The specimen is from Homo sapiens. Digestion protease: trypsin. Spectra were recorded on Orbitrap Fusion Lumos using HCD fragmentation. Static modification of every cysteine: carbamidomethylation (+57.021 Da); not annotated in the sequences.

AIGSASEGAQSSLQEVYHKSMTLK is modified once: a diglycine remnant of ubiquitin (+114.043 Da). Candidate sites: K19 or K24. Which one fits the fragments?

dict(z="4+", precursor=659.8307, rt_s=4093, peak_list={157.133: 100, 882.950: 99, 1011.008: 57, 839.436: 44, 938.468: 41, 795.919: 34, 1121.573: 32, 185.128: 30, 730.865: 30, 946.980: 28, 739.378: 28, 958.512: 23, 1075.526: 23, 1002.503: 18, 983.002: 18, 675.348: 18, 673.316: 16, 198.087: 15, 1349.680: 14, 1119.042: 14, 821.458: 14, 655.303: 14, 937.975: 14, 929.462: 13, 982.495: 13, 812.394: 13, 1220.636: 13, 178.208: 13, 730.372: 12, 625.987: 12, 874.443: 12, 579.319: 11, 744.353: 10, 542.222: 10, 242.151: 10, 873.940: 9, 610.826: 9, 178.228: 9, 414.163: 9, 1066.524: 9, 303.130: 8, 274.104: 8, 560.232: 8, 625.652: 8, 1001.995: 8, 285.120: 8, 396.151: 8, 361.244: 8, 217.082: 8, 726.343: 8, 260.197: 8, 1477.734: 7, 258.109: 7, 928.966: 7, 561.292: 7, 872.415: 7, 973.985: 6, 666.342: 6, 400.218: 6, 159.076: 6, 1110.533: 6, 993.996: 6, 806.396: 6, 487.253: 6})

It sits on K19: AIGSASEGAQSSLQEVYHK(gg)SMTLK. Checked against y2 at 260.197, y3 at 361.244 and y5 at 579.319: K19 fits, no fit for K24.

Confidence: 99%
Fragment annotation: a2 157.133 | y14(2+) 882.950 | y17(2+) 1011.008 | y13(2+) 839.436 | y15-NH3(2+) 938.468 | y12(2+) 795.919 | y8 1121.573 | b2 185.128 | y11-NH3(2+) 730.865 | y15(2+) 946.980 | y11(2+) 739.378 | y7 958.512 | y18(2+) 1075.526 | y17-NH3(2+) 1002.503 | y16(2+) M+1 983.002 | y10(2+) 675.348 | b8 673.316 | y10 1349.680 | y19(2+) 1119.042 | y6 821.458 | b8-H2O 655.303 | y15-H2O(2+) 937.975 | y16(2+) 982.495 | y9 1220.636 | y11-H2O(2+) 730.372 | y14-NH3(2+) 874.443 | y5 579.319 | b9 744.353 | b3 242.151 | y14-H2O(2+) 873.940 | y9(2+) 610.826 | y18-H2O(2+) 1066.524 | QSS internal 303.130 | SEG internal 274.104 | y17-H2O(2+) 1001.995 | QSS-H2O internal 285.120 | y3 361.244 | SE internal 217.082 | b9-H2O 726.343 | y2 260.197 | y11 1477.734 | QE internal 258.109 | y8(2+) 561.292 | b10 872.415 | y16-NH3(2+) 973.985 | y10-H2O(2+) 666.342 | b5 400.218 | SA internal 159.076 | y19-NH3(2+) 1110.533 | b6 487.253